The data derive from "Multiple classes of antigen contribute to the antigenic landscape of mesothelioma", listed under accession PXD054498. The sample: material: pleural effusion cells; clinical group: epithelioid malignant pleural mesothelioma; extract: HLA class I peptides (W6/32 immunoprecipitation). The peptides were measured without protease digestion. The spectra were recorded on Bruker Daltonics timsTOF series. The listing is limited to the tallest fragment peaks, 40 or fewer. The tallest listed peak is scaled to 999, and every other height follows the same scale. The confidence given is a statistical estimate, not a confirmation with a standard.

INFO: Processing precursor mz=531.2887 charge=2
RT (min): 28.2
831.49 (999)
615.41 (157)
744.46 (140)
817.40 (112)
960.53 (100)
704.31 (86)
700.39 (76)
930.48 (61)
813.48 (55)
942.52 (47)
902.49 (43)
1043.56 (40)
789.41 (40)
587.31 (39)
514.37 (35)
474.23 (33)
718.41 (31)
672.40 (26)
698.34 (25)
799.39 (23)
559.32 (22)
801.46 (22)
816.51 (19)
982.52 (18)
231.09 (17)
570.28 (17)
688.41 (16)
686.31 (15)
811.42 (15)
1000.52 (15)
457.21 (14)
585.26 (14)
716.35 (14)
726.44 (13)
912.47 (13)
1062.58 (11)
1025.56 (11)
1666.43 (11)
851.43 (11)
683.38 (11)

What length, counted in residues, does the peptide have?
9 amino acid residues.

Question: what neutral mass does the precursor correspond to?
Result 1060.563 Da; calc: (m/z − 1.00728) × 2.

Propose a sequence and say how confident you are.
TESETRILL (confidence 99%)

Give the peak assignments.
* 831.49 = y7
* 615.41 = y5
* 744.46 = y6
* 817.40 = b7
* 960.53 = y8
* 704.31 = b6
* 930.48 = b8
* 813.48 = y7-18
* 942.52 = y8-18
* 902.49 = a8
* 789.41 = a7
* 514.37 = y4
* 474.23 = internal-SETR
* 799.39 = b7-18
* 686.31 = b6-18
* 726.44 = y6-18
* 912.47 = b8-18

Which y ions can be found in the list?
y4, y5, y6, y7 and y8.

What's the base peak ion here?
m/z 831.49 is y7: the last 7 residues (SETRILL), charge 1+.